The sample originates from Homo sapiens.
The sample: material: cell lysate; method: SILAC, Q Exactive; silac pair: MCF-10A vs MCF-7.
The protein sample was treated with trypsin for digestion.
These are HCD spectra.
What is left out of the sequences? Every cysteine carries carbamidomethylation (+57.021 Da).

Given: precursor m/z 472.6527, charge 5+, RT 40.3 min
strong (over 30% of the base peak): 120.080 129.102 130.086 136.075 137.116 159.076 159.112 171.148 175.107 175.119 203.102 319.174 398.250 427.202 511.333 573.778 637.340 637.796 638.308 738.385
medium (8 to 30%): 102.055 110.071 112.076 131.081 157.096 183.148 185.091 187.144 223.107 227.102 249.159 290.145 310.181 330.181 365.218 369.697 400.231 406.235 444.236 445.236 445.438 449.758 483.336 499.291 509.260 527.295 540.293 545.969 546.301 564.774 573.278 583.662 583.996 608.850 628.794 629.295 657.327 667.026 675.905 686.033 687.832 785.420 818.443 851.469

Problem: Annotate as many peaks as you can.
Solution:
637.34,y5
136.08,imm(Y)
175.11,a2
175.12,y1
319.17,y5^2
738.39,y6
203.10,b2
427.20,y3
546.30,y14^3 M+1
110.07,imm(H)
369.70,y6^2
540.29,y4
584.00,y15^3 M+1
818.44,y14^2
545.97,y14^3
686.03,y18^3
185.09,b2-18
290.15,y2
583.66,y15^3
667.03,y17^3
851.47,y7

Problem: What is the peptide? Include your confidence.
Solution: TTTGSYIANRVTDKLTPIHDR (99%)

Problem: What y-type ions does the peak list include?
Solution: y1, y2, y3, y4, y5, y6, y7, y14, y15, y17 and y18.

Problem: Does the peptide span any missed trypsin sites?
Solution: Total missed: 2 (after R10 and K14).

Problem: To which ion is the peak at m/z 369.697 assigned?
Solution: m/z 369.697, ion y6^2, the last 6 residues (TPIHDR), charge 2+.

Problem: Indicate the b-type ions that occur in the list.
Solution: b2.